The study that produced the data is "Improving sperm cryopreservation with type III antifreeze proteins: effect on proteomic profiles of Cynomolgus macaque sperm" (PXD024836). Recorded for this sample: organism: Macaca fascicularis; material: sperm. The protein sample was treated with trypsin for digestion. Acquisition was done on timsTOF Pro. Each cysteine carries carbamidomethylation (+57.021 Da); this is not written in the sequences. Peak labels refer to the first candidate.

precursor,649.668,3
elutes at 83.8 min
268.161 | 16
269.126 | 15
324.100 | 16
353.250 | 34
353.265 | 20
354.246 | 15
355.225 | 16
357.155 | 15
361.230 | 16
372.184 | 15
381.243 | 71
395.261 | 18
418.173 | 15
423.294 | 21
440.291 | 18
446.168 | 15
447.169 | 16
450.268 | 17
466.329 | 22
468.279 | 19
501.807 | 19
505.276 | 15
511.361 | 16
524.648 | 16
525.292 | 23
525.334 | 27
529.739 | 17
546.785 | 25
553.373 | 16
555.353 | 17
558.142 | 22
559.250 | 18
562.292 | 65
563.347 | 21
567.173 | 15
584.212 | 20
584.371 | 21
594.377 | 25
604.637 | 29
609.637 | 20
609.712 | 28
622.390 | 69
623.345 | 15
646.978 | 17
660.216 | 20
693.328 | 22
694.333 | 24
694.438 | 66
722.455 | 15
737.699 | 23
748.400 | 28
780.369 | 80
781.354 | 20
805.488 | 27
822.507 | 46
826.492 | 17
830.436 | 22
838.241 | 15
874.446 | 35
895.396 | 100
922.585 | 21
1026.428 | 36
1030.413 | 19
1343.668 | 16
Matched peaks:
y4 505.276
y5 562.292
y6 693.328
y7 780.369
y8 895.396
y9 1026.428
b5 468.279
b7 694.438
b8 822.507
b5-H2O 450.268
b6-H2O 563.347
b8-NH3 805.488
int. PVA 268.161
int. PVALLQ 622.390
Best match: VTPVALLQVMDSMGMINK [very likely, 90%]
Modifications: none; Elemental formula: C84H147N21O25S3; Intensity explained: 37%; Bond coverage: 9 of 17; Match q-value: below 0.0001; Precursor neutral mass: 1945.982 Da; Order not shown by the fragments: V1-A5, M15-K18